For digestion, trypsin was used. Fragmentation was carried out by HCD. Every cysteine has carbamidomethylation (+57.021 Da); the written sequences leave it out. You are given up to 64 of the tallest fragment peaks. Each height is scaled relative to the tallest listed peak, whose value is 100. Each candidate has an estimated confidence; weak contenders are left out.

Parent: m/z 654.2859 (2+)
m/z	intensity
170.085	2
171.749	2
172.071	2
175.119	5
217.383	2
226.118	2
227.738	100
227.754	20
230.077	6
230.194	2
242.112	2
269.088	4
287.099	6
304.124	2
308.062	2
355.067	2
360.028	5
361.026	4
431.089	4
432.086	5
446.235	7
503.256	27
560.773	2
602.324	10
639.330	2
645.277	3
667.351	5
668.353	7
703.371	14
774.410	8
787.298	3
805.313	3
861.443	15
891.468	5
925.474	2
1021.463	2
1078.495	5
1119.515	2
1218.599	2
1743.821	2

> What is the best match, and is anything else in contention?
#1 DNGCSATVGPSSR (confidence 99%)

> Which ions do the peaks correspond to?
175.119: y1, 230.077: b2, 242.112: int. GPS, 269.088: b3-18, 287.099: b3, 446.235: y4, 503.256: y5, 602.324: y6, 645.277: p-18^2, 703.371: y7, 774.410: y8, 787.298: b8-18, 805.313: b8, 861.443: y9, 1021.463: y10, 1078.495: y11

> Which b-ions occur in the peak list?
b2, b3 and b8.

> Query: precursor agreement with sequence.
With a calculated m/z of 654.2859, the error comes to +0.1 ppm.

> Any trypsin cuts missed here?
Count: 0.

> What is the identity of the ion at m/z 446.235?
m/z 446.235 represents y4, namely the last 4 residues (PSSR), charge 1+.